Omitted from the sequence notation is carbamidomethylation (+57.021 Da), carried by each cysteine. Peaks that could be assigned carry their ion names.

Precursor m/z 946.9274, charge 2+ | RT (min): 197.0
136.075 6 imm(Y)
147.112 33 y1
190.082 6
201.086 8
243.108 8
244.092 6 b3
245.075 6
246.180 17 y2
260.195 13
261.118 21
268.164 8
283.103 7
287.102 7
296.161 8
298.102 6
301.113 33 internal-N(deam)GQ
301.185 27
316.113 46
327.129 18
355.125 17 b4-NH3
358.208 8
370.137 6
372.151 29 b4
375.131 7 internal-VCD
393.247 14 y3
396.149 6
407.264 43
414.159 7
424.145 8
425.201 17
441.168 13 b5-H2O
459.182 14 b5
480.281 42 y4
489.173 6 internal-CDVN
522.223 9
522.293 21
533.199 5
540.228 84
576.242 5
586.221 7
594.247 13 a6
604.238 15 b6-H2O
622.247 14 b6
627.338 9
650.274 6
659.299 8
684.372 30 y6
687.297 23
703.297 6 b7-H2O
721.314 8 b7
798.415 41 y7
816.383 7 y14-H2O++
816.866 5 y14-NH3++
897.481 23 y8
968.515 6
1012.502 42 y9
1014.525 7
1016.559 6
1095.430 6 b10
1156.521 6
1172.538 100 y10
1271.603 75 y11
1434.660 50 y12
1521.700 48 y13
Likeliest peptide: AN(deam)GQSYVCDVNGFSFVK
Reliability: very high
PTMs: deamidation on N2 | Calculated monoisotopic mass: 1891.8411 Da | Explained intensity: 60% | Bond coverage: 13 of 16 | Organism: Homo sapiens | Precursor neutral mass: 1891.840 Da

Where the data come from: The origin of the sample is Homo sapiens. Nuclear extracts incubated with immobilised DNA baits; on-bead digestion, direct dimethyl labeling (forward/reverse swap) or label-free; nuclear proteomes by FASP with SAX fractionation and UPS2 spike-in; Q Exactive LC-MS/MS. Recorded for this sample: strain: K562; treatment: none (nuclear proteome); extract: nuclear extract, FASP digest; method: label-free, SAX fractionation; fraction: SAX pH 8. Protease used: trypsin. Fragmentation technique: HCD.